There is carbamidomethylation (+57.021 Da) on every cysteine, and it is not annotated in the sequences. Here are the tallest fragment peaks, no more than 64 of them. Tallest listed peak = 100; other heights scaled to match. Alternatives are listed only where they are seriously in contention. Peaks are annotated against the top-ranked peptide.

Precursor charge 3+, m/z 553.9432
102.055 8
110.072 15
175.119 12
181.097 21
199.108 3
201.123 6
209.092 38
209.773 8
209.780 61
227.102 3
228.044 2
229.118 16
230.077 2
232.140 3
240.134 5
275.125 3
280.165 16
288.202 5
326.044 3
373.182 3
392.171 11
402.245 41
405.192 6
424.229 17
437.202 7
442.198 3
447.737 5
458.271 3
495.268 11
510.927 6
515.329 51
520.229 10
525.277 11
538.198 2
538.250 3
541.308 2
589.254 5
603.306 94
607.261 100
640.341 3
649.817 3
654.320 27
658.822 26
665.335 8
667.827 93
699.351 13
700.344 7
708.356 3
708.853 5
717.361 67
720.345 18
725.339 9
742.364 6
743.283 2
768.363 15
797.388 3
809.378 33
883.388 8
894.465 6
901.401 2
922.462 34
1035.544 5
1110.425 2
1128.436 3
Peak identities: y1+ (175.119), y2+ (232.140), y3+ (392.171), y4+ (520.229), y5+ (607.261), y6+ (720.345), y8++ (495.268), y10++ (603.306), y11++ (667.827), y12++ (717.361), y13+++ (510.927), b2+ (227.102), y5-H2O+ (589.254), y11-H2O++ (658.822), y12-H2O++ (708.356), y12-NH3++ (708.853), b2-H2O+ (209.092), b4-H2O+ (437.202), b5-H2O+ (538.250), b7-H2O+ (809.378), b7-H2O++ (405.192), b8-H2O+ (922.462), b9-H2O+ (1035.544), a1+ (102.055), a2+ (199.108), internal IS (201.123), internal VE (229.118), internal TDR (373.182)
Likeliest peptide: EPVETDRIISQCGR 99%
Modifications: only the fixed ones
Calculated monoisotopic mass: 1658.8046 Da
Error: +1.9 ppm
Bond coverage: 11 of 13
Observed mass: 1658.808 Da
Order not fixed by the main ion series: T5-D6, R7-I8

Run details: The sample was prepared from Homo sapiens. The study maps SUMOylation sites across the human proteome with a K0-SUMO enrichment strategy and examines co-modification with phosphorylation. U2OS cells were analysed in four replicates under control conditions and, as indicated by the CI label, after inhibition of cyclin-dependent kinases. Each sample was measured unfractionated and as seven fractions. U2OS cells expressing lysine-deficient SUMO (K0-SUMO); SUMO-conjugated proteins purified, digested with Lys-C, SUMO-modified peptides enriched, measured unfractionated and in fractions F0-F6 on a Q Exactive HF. Recorded for this sample: strain: U2OS; material: cells; extract: SUMO-modified peptides enriched; method: Q Exactive HF, fractionated; fraction: fraction 2. Fragmentation | HCD.